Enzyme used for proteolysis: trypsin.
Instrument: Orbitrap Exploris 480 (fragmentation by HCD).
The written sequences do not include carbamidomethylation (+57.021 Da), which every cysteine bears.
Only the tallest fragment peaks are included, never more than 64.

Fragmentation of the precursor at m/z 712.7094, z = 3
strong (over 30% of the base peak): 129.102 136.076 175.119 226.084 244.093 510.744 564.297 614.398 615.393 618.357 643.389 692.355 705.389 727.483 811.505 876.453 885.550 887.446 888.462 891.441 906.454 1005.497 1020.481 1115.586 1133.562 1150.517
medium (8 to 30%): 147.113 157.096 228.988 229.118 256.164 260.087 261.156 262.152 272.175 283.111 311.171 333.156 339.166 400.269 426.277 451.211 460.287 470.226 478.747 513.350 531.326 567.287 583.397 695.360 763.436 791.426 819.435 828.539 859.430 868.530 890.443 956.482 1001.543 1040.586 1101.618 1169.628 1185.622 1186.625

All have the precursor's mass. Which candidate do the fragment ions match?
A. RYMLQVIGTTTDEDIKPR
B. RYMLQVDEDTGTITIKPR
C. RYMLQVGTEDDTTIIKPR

Best fit: B
b and y ions with a match: 8 for A, 15 for B and 10 for C.

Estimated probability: 0.99
Peak identities: [(136.076, "Y immonium"), (175.119, "y1"), (272.175, "y2"), (400.269, "y3"), (451.211, "b3"), (513.350, "y4"), (564.297, "b4"), (614.398, "y5"), (692.355, "b5"), (727.483, "y6"), (791.426, "b6"), (811.505, "y7-17"), (828.539, "y7"), (868.530, "y8-17"), (885.550, "y8"), (906.454, "b7"), (1101.618, "y10"), (1150.517, "b9")]